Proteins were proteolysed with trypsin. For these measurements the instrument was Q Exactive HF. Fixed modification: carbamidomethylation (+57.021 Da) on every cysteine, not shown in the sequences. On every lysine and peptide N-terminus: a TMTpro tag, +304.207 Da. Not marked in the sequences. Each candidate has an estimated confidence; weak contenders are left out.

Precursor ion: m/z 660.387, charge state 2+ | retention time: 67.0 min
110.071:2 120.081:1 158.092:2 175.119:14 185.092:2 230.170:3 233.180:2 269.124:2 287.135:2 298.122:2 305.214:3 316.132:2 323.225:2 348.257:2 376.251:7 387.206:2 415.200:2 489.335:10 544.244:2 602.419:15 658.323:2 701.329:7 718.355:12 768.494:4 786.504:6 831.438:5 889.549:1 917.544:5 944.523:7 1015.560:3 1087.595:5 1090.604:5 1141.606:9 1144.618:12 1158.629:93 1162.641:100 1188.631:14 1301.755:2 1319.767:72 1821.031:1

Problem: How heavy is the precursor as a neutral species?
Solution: Computed: 1318.759 Da. Method: (m/z − 1.00728) × 2.

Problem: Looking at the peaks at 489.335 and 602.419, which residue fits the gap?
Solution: The gap amounts to 113.084; the matching residue is leucine or isoleucine (L/I) at residue mass 113.084.

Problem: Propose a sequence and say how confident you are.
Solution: ALLPSMVER, very high, 99%

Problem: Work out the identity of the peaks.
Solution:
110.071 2 none
120.081 1 none
158.092 2 y1-NH3
175.119 14 y1
185.092 2 none
230.170 3 none
233.180 2 none
269.124 2 none
287.135 2 y2-NH3
298.122 2 internal PSM-H2O
305.214 3 intact tag
316.132 2 internal PSM
323.225 2 none
348.257 2 a1
376.251 7 b1
387.206 2 none
415.200 2 internal PSMV
489.335 10 b2
544.244 2 internal PSMVE
602.419 15 b3
658.323 2 none
701.329 7 y6-NH3
718.355 12 y6
768.494 4 b5-H2O
786.504 6 b5
831.438 5 y7
889.549 1 a6
917.544 5 b6
944.523 7 y8
1015.560 3 none
1087.595 5 none
1090.604 5 none
1141.606 9 none
1144.618 12 none
1158.629 93 none
1162.641 100 none
1188.631 14 none
1301.755 2 none
1319.767 72 precursor
1821.031 1 none

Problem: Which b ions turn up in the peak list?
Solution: b1, b2, b3, b5 and b6.

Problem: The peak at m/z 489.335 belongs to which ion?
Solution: Peak m/z 489.335 -> b2: the first 2 residues (AL), charge 1+.

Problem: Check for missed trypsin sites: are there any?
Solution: Zero.

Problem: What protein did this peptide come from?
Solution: Dehydrogenase/reductase SDR family member 7B (Dhrs7b, Q5RJY4), residues 176 to 184.